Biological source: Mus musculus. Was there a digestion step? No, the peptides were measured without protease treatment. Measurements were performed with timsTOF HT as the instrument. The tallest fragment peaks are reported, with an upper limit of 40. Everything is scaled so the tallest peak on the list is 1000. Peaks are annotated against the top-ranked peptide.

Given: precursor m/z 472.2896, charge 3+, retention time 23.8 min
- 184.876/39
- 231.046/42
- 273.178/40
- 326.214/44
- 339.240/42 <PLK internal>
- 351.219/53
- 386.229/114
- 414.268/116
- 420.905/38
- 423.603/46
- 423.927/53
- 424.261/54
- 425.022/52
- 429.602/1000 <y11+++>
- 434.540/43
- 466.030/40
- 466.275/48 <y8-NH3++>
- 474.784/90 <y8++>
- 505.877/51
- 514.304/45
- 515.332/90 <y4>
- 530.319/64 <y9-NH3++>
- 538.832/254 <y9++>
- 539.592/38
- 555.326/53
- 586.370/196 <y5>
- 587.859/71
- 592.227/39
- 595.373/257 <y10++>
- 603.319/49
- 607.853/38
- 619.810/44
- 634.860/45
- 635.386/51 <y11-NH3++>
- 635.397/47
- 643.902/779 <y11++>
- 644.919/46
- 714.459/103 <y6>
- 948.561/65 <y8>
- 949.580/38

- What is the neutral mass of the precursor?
  (m/z − 1.00728) × 3 = 1413.847 Da.

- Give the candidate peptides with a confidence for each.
  GAPLKSFKARLNL [very high]